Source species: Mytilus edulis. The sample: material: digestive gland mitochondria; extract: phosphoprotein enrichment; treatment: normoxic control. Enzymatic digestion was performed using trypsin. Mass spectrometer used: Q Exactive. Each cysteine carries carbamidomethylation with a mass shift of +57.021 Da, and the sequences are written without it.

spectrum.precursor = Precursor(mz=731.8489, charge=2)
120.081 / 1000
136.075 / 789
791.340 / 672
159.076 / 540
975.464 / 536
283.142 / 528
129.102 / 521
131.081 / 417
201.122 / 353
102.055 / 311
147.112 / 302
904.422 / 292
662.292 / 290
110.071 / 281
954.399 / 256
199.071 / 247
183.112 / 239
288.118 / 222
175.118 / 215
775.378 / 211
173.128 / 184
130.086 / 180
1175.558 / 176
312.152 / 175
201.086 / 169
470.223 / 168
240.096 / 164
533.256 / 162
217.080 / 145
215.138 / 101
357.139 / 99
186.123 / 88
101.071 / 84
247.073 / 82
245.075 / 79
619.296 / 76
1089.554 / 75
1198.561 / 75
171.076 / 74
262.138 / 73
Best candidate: SAESLAEIEEQEK 0.99
Monoisotopic mass: 1461.6835 Da; Precursor mass error: -0.2 ppm; Backbone bonds with an ion: 8 of 12; Observed mass: 1461.683 Da; Order not fixed by the main ion series: S1-A2, S4-L5, E10-E12
Fragment assignments: 101.071 [Q immonium], 102.055 [E immonium], 129.102 [y1-H2O], 130.086 [y1-NH3], 131.081 [a2], 147.112 [y1], 159.076 [b2], 288.118 [b3], 357.139 [b4-H2O], 470.223 [b5-H2O], 533.256 [y4], 662.292 [y5], 775.378 [y6], 904.422 [y7], 975.464 [y8], 1175.558 [y10]